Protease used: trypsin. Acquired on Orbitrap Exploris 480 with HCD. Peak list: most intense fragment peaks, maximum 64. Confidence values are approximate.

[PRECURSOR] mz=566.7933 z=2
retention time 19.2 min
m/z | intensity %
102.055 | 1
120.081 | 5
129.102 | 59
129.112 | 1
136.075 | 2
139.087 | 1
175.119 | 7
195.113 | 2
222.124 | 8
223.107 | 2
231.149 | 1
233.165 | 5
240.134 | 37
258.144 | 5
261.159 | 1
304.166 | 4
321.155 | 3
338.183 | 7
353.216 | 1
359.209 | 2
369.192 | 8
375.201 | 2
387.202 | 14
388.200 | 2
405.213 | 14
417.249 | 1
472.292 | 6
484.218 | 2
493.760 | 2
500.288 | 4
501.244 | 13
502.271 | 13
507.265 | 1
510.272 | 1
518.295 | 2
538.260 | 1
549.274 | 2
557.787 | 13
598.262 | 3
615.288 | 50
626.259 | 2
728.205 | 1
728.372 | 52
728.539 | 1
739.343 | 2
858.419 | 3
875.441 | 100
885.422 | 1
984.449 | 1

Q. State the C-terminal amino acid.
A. Arginine, i.e. R.

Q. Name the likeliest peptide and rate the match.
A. EKFINYYR (prob. 99%)

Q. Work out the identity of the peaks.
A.
102.055 a(1)
120.081 imm F
129.112 imm R
136.075 imm Y
175.119 y(1)
233.165 int. FI-CO
240.134 b(2)-H2O
258.144 b(2)
261.159 int. FI
321.155 y(2)-NH3
338.183 y(2)
375.201 int. FIN
387.202 b(3)-H2O
405.213 b(3)
484.218 y(3)-NH3
493.760 y(7)-NH3²⁺
500.288 b(4)-H2O
501.244 y(3)
502.271 y(7)²⁺
518.295 b(4)
557.787 precursor-H2O²⁺
598.262 y(4)-NH3
615.288 y(4)
728.372 y(5)
858.419 y(6)-NH3
875.441 y(6)

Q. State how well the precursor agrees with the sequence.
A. Theoretical m/z 566.7929; mass error +0.7 ppm.

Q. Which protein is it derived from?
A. Peptidase M16 domain protein (Amuc_0576, B2UPD6), residues 189 to 196.

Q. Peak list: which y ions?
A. y1, y2, y3, y4, y5, y6 and y7.

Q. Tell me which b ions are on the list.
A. b2, b3 and b4.